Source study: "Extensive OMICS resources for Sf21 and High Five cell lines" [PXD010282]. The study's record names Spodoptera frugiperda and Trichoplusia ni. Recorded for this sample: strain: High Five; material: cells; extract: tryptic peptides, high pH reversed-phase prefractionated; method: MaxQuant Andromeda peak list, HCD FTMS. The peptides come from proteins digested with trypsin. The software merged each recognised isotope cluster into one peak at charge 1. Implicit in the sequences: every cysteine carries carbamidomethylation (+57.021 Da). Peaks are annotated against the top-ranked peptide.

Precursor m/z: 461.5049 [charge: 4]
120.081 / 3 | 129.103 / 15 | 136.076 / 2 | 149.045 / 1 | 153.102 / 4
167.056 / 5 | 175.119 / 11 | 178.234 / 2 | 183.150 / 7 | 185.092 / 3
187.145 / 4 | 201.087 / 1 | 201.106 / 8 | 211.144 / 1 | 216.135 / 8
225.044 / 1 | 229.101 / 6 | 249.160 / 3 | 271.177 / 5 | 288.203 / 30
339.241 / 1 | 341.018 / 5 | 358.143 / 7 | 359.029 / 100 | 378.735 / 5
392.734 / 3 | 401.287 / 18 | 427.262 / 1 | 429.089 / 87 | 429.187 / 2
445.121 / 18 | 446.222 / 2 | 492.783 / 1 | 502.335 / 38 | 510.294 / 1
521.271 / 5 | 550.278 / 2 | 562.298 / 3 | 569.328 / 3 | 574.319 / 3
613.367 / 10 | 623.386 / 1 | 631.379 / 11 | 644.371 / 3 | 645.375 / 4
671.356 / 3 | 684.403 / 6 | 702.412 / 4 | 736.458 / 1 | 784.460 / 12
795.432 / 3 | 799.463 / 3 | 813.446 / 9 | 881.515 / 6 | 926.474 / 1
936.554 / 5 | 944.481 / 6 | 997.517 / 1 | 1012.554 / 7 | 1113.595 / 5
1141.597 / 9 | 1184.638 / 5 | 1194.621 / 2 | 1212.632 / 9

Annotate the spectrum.
175.119 = y(1)+, 216.135 = b(2)+, 271.177 = y(2)-NH3+, 288.203 = y(2)+, 339.241 = int(KPI), 358.143 = int(PME), 392.734 = b(7)++, 401.287 = y(3)+, 446.222 = b(4)+, 502.335 = y(4)+, 521.271 = y(9)-H2O++, 562.298 = b(10)-H2O++, 574.319 = b(5)+, 613.367 = y(5)-H2O+, 631.379 = y(5)+, 684.403 = y(6)-H2O+, 702.412 = y(6)+, 784.460 = b(7)+, 813.446 = y(7)-H2O+, 881.515 = b(8)+, 944.481 = y(8)-H2O+, 1012.554 = b(9)+, 1113.595 = a(10)+, 1141.597 = b(10)+, 1184.638 = a(11)+, 1194.621 = b(11)-H2O+, 1212.632 = b(11)+

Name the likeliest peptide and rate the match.
SKTEKPIPMEAETIIR, very strong, 98%

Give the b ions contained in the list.
b2, b4, b5, b7, b8, b9, b10 and b11.